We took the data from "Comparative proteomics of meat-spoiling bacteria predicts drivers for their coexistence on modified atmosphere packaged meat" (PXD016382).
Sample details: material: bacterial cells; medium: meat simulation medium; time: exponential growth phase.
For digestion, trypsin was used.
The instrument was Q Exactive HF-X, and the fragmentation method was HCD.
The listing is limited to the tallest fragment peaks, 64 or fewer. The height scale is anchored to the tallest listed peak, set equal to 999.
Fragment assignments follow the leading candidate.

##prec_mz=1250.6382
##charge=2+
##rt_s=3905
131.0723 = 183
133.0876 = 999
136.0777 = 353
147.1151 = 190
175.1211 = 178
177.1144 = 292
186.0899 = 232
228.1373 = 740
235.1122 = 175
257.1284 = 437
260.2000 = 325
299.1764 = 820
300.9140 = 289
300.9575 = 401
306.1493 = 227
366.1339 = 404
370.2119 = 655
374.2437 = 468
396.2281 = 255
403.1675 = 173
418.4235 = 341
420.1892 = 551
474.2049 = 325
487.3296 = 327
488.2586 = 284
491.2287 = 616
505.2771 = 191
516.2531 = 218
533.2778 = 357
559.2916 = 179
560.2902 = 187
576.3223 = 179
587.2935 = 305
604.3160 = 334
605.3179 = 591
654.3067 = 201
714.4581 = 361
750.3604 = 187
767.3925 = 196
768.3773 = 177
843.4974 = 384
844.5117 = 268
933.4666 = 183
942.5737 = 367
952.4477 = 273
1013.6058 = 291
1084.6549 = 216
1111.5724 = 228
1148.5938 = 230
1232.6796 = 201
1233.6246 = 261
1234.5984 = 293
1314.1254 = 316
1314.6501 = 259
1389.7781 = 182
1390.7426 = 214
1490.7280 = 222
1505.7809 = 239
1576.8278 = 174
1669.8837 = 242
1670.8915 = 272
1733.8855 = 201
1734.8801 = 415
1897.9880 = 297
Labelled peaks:
- 147.1151: y1 +K
- 260.2000: y2 +I
- 374.2437: y3 +N
- 487.3296: y4 +L
- 714.4581: y6 +NL
- 843.4974: y7 +E
- 942.5737: y8 +V
- 1013.6058: y9 +A
- 1084.6549: y10 +A
- 1733.8855: y17
- 228.1373: b2 +IN
- 299.1764: b3 +A
- 370.2119: b4 +A
- 533.2778: b5 +Y
- 604.3160: b6 +A
- 516.2531: b5-NH3
- 587.2935: b6-NH3
- 750.3604: b7-NH3
- 576.3223: a6
- 257.1284: int. NAA
- 306.1493: int. AAY
- 420.1892: int. NAAY
- 136.0777: imm(Y)
- 1734.8801: y17 iso1
Peptide: INAAYAYGTADSAM[Oxidation]AAVENLLNIK [99%]
Formula: C109H174N28O37S; Theoretical neutral mass: 2499.2315 Da; Mass error: +12.1 ppm; Bond coverage: 15 of 23; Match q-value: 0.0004; Precursor neutral mass: 2499.262 Da; Order taken from the database: I1-N2, G8-M14, N19-L20